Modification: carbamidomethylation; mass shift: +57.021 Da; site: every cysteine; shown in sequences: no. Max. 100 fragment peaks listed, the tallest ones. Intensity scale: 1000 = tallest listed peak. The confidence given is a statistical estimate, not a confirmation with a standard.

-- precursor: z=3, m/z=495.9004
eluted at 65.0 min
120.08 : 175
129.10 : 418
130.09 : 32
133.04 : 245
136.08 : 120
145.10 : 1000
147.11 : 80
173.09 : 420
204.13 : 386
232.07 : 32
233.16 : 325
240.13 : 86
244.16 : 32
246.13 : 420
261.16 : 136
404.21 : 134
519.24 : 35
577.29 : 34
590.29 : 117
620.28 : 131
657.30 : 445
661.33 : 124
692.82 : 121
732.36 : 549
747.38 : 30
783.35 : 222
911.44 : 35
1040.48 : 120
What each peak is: y1 at 147.11 | y2 at 204.13 | y4 at 404.21 | y5 at 519.24 | y6 at 620.28 | y7 at 783.35 | y8 at 911.44 | y9 at 1040.48 | y10++ at 577.29 | y11++ at 657.30 | y12++ at 692.82 | b2 at 173.09 | y1-H2O at 129.10 | y1-NH3 at 130.09 | a2 at 145.10 | internal-AC at 232.07 | immonium C(cam) at 133.04 | immonium Y at 136.08
Call: TACIEKYTDAEGK
Estimated confidence: very strong
Other possibilities: n/a
Modifications: only the fixed ones; Chemical formula: C62H100N16O24S; Matched intensity: 67%; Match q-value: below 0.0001

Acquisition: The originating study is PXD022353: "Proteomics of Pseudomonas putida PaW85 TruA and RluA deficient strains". This one is from Pseudomonas putida KT2440. Proteins were proteolysed with trypsin. The instrument used was LTQ Orbitrap XL.